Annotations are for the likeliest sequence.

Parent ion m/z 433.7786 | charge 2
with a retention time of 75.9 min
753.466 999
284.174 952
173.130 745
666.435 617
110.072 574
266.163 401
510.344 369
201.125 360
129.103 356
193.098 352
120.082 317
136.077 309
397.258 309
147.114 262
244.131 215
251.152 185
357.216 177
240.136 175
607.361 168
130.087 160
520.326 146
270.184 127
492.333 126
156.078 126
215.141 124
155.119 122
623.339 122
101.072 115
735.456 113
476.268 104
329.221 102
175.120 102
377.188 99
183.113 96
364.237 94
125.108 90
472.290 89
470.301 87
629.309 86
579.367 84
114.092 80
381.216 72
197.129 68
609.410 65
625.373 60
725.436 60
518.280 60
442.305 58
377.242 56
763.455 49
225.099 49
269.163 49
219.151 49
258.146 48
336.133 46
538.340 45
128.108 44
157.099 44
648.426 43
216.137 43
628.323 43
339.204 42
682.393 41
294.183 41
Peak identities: 147.114 -> y1; 284.174 -> y2; 397.258 -> y3; 510.344 -> y4; 609.410 -> y5; 666.435 -> y6; 753.466 -> y7; 201.125 -> b2; 258.146 -> b3; 357.216 -> b4; 470.301 -> b5; 129.103 -> y1-H2O; 130.087 -> y1-NH3; 266.163 -> y2-H2O; 492.333 -> y4-H2O; 735.456 -> y7-H2O; 183.113 -> b2-H2O; 240.136 -> b3-H2O; 339.204 -> b4-H2O; 173.130 -> a2; 329.221 -> a4; 442.305 -> a5; 157.099 -> internal-GV; 244.131 -> internal-SGV; 251.152 -> internal-LH; 270.184 -> internal-GVL; 364.237 -> internal-LLH; 110.072 -> immonium H
ID: LSGVLLHK, probability 99%
Monoisotopic mass: 865.5385 Da | Explained intensity: 69% | Bond coverage: 7 of 7 | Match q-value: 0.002 | Precursor neutral mass: 865.543 Da | Cleavage: one end was not made by the enzyme | Stretches of unproven order: none

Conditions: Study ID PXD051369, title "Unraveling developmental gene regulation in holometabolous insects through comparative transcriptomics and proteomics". The specimen is from Bombyx mori. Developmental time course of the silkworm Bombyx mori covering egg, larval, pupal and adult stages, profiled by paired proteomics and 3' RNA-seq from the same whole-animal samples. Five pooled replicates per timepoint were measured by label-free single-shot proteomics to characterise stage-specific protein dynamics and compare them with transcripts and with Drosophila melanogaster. Conditions of this sample: material: whole animal; time: egg, freshly laid (white); stage: egg. Protease: trypsin. MS2 spectra: HCD, acquired on Orbitrap Exploris 480.